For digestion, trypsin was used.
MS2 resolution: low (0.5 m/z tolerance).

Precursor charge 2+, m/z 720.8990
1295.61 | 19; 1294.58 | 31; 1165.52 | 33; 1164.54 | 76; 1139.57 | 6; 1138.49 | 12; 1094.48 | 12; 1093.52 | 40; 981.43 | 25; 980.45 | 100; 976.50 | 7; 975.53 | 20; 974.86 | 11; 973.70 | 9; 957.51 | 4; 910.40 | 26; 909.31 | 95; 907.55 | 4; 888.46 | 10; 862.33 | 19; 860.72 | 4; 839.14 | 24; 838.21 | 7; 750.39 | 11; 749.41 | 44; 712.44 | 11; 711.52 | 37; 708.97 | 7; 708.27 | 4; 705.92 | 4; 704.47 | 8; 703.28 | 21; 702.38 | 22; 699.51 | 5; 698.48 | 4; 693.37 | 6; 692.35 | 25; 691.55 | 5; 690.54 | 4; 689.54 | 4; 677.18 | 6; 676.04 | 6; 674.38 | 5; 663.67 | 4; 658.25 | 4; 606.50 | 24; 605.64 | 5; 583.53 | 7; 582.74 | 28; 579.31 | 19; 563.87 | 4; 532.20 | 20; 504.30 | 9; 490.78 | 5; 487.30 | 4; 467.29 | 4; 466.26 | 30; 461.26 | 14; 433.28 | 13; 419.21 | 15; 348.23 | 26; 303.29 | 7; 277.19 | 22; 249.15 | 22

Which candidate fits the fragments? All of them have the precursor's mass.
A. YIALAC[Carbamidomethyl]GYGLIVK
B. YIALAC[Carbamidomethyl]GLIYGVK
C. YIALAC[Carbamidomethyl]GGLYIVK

Choice B, YIALAC[Carbamidomethyl]GLIYGVK. Ion types: b and y; matched: 13 for A, 19 for B and 13 for C.

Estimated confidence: 0.99
Annotated peaks:
y9 980.45
y8 909.31
y11 1164.54
y7 749.41
y10 1093.52
prec-H2O++ 711.52
y11 isotope 1165.52
b12 1294.58
y4 466.26
y11++ 582.74
b3 348.23
y8 isotope 910.40
y6 or b6 692.35
y9 isotope 981.43
b2 277.19
a2 249.15
b9 975.53
b5 532.20
y5 579.31
b12 isotope 1295.61
b8 862.33
b4 461.26
a4 433.28
y10 isotope 1094.48
b10 1138.49
y7 isotope 750.39
a5 504.30
b9 isotope 976.50
y3 303.29
b10 isotope 1139.57
y9++ 490.78
y4 isotope 467.29
b9-H2O 957.51